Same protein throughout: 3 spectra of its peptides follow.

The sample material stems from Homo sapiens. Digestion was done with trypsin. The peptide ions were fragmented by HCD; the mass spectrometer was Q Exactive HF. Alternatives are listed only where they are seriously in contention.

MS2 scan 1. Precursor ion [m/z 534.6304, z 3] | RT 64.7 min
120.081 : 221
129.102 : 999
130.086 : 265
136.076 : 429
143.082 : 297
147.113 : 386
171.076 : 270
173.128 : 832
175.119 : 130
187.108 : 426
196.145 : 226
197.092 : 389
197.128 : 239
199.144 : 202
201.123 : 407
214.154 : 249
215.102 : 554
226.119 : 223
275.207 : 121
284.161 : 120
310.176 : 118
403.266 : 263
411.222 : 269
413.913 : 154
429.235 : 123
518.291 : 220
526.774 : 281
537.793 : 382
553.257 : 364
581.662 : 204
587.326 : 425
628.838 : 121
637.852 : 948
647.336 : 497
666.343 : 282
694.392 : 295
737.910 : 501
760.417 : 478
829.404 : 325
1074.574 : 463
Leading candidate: (+26.02)-TSLTVADKIEDQKK (confidence 90%)
Ions assigned:
120.081 : 221 [?]
129.102 : 999 [y1-H2O]
130.086 : 265 [y1-NH3]
136.076 : 429 [?]
143.082 : 297 [?]
147.113 : 386 [y1]
171.076 : 270 [?]
173.128 : 832 [internal-SL-CO]
175.119 : 130 [?]
187.108 : 426 [a2]
196.145 : 226 [?]
197.092 : 389 [b2-H2O]
197.128 : 239 [?]
199.144 : 202 [?]
201.123 : 407 [internal-SL]
214.154 : 249 [?]
215.102 : 554 [b2]
226.119 : 223 [?]
275.207 : 121 [y2]
284.161 : 120 [?]
310.176 : 118 [b3-H2O]
403.266 : 263 [y3]
411.222 : 269 [b4-H2O]
413.913 : 154 [?]
429.235 : 123 [b4]
518.291 : 220 [y4]
526.774 : 281 [?]
537.793 : 382 [y9++]
553.257 : 364 [?]
581.662 : 204 [?]
587.326 : 425 [y10++]
628.838 : 121 [?]
637.852 : 948 [y11++]
647.336 : 497 [y5]
666.343 : 282 [?]
694.392 : 295 [y12++]
737.910 : 501 [y13++]
760.417 : 478 [y6]
829.404 : 325 [?]
1074.574 : 463 [y9]

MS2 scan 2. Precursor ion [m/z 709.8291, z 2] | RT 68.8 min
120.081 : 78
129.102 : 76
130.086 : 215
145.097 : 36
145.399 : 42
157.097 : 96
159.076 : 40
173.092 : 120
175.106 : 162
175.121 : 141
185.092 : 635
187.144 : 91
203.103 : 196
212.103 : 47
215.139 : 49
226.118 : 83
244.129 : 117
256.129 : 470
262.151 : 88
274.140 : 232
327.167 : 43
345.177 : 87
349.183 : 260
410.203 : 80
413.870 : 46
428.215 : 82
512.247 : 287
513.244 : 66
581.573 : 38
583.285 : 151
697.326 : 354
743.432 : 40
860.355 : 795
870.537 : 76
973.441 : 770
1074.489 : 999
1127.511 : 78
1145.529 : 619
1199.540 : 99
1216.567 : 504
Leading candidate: TTAATLM(+31.99)NAYSSR (confidence 90%)
Ions assigned:
120.081 : 78 [?]
129.102 : 76 [?]
130.086 : 215 [?]
145.097 : 36 [internal-TA-CO]
145.399 : 42 [?]
157.097 : 96 [?]
159.076 : 40 [?]
173.092 : 120 [internal-TA]
175.106 : 162 [a2]
175.121 : 141 [y1]
185.092 : 635 [b2-H2O]
187.144 : 91 [internal-TL-CO]
203.103 : 196 [b2]
212.103 : 47 [?]
215.139 : 49 [internal-TL]
226.118 : 83 [internal-TAA-H2O]
244.129 : 117 [internal-TAA]
256.129 : 470 [b3-H2O]
262.151 : 88 [y2]
274.140 : 232 [b3]
327.167 : 43 [b4-H2O]
345.177 : 87 [b4]
349.183 : 260 [y3]
410.203 : 80 [?]
413.870 : 46 [?]
428.215 : 82 [b5-H2O]
512.247 : 287 [y4]
513.244 : 66 [?]
581.573 : 38 [?]
583.285 : 151 [y5]
697.326 : 354 [y6]
743.432 : 40 [?]
860.355 : 795 [y7]
870.537 : 76 [?]
973.441 : 770 [y8]
1074.489 : 999 [y9]
1127.511 : 78 [y10-H2O]
1145.529 : 619 [y10]
1199.540 : 99 [y11-NH3]
1216.567 : 504 [y11]

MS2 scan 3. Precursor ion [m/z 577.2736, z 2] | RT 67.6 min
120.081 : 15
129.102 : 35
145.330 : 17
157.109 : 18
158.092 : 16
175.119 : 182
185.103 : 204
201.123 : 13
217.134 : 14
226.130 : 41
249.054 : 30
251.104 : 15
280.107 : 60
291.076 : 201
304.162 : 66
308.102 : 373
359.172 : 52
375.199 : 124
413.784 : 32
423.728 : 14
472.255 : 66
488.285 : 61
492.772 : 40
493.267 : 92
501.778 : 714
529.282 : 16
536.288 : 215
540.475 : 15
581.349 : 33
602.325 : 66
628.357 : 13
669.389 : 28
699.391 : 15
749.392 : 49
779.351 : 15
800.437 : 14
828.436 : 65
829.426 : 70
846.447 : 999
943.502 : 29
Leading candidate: C(+47.98)RPFNLAER (confidence 90%)
Ions assigned:
120.081 : 15 [imm. F]
129.102 : 35 [?]
145.330 : 17 [?]
157.109 : 18 [y1-H2O]
158.092 : 16 [y1-NH3]
175.119 : 182 [y1]
185.103 : 204 [?]
201.123 : 13 [?]
217.134 : 14 [?]
226.130 : 41 [?]
249.054 : 30 [?]
251.104 : 15 [?]
280.107 : 60 [a2]
291.076 : 201 [b2-NH3]
304.162 : 66 [y2]
308.102 : 373 [b2]
359.172 : 52 [internal-PFN]
375.199 : 124 [y3]
413.784 : 32 [?]
423.728 : 14 [y7++]
472.255 : 66 [internal-PFNL]
488.285 : 61 [y4]
492.772 : 40 [y8-H2O++]
493.267 : 92 [y8-NH3++]
501.778 : 714 [y8++]
529.282 : 16 [?]
536.288 : 215 [?]
540.475 : 15 [?]
581.349 : 33 [?]
602.325 : 66 [y5]
628.357 : 13 [?]
669.389 : 28 [?]
699.391 : 15 [?]
749.392 : 49 [y6]
779.351 : 15 [b6]
800.437 : 14 [?]
828.436 : 65 [y7-H2O]
829.426 : 70 [y7-NH3]
846.447 : 999 [y7]
943.502 : 29 [?]

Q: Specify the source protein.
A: Kinesin-like protein KIF11 (KIF11, P52732).

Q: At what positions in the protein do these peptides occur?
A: CRPFNLAER (25-33), TTAATLMNAYSSR (222-234), TSLTVADKIEDQKK (660-673).

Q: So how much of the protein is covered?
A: Sequence coverage: 36/1056 residues, 3%.